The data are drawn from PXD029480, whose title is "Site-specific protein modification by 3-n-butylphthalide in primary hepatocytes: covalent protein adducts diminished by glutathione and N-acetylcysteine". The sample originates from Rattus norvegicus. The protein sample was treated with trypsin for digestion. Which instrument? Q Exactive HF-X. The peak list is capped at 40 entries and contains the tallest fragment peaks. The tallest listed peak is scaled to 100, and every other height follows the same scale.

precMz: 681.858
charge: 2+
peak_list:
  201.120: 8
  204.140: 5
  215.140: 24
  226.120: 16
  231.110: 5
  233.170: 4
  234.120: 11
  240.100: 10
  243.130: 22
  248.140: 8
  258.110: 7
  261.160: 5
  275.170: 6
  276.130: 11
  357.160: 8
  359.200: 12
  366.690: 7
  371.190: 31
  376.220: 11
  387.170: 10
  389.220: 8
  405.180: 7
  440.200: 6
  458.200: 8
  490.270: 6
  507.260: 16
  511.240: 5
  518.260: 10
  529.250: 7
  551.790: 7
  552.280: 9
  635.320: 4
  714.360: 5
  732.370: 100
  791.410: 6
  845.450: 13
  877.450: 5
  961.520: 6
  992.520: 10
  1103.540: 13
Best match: IEQFIPQMTAGK, 99%
Theoretical neutral mass: 1361.7013 Da | Bond coverage: 8 of 11 | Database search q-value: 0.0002 | Source protein: Long-chain specific acyl-CoA dehydrogenase, mitochondrial (Acadl, P15650) | Taxon: Rattus norvegicus | Measured neutral mass: 1361.701 Da
Identified fragments:
* 215.140 = a2
* 226.120 = int(PQ)
* 243.130 = b2
* 258.110 = int(EQ)
* 261.160 = int(FI)
* 275.170 = y3
* 357.160 = int(PQM)
* 366.690 = y7++
* 371.190 = b3
* 376.220 = y4
* 389.220 = int(QFI)
* 507.260 = y5
* 518.260 = b4
* 551.790 = y10-H2O++
* 552.280 = y10-NH3++
* 635.320 = y6
* 714.360 = y7-H2O
* 732.370 = y7
* 845.450 = y8
* 992.520 = y9
* 1103.540 = y10-NH3